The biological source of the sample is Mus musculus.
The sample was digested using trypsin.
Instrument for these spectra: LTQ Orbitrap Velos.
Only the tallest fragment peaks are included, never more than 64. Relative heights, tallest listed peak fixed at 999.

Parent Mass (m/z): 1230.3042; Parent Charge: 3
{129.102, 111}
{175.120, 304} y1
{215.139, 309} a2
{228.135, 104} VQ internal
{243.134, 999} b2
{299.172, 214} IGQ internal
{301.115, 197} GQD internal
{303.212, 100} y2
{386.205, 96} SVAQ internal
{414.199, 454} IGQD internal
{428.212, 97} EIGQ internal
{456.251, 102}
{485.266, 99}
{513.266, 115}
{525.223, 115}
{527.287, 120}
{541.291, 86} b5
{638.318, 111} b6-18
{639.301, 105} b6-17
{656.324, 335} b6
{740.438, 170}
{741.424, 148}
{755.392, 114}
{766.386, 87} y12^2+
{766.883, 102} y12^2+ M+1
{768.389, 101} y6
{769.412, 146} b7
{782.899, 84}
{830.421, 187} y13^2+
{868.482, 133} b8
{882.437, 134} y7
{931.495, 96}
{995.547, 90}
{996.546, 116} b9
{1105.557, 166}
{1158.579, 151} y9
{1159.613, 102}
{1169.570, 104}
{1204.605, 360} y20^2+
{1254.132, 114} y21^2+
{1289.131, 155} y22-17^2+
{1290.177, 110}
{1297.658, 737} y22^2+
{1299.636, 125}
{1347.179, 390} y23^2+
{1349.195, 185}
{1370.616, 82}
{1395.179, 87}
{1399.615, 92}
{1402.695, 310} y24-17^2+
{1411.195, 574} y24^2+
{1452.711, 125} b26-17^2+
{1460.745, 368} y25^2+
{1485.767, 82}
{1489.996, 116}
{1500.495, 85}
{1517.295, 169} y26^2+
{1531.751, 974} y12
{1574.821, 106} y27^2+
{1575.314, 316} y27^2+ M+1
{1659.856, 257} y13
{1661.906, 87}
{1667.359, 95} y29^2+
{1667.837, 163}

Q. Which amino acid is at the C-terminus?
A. Arginine (R)

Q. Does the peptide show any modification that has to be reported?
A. Modifications to report: none.

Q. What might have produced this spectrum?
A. LEIGQDLVQVSVAQYADTVKPEFYLNSYTNKR (99%)